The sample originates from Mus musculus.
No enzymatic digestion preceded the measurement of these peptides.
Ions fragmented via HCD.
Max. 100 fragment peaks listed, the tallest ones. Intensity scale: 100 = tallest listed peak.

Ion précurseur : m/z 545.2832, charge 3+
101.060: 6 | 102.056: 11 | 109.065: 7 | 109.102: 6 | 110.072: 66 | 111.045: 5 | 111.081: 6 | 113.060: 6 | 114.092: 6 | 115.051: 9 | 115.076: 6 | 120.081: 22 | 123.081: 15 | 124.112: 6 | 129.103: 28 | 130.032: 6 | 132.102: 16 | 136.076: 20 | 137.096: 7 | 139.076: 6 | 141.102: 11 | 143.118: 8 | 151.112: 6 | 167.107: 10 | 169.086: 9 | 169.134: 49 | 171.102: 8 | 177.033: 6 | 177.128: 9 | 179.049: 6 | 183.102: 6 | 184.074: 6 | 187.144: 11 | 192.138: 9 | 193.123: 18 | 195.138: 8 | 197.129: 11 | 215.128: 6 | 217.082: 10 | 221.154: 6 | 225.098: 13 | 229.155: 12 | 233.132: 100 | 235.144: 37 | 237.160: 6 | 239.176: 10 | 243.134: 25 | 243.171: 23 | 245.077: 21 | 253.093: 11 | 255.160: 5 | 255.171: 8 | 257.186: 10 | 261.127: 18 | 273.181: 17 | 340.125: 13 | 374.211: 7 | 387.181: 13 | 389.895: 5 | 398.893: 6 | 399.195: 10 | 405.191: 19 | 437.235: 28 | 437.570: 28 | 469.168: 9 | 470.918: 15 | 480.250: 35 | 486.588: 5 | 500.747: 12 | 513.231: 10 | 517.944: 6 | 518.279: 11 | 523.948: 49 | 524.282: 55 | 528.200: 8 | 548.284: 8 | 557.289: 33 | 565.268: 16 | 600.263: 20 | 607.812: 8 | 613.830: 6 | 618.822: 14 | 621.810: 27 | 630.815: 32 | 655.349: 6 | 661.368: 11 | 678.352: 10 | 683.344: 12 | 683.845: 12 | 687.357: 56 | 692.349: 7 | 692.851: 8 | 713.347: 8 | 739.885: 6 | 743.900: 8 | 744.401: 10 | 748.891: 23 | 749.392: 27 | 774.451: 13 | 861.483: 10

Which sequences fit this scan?
M[Oxidation]IIYRDLISHDEL, 0.99

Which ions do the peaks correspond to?
a2 (233.132) | immonium H (110.072) | precursor-CH4SO^3+ M+1 (524.282) | precursor-CH4SO^3+ (523.948) | y10^2+ (630.815) | y10-H2O^2+ (621.810) | y2-H2O (243.134) | immonium Y (136.076) | y5 (600.263) | b2 (261.127) | y1 (132.102) | internal SHD (340.125) | b2-CH4SO (197.129) | immonium E (102.056) | y4 (513.231) | b6-CH4SO (744.401) | internal SHDE (469.168) | y12^2+ (743.900) | internal IYRD (548.284) | y6 (713.347) | b3 (374.211) | y1-H2O (114.092)

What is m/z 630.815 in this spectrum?
You are looking at y10^2+ at m/z 630.815, which corresponds to the last 10 residues (YRDLISHDEL), charge 2+.

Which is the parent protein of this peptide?
Translationally-controlled tumor protein (Tpt1, P63028), residues 1 to 13.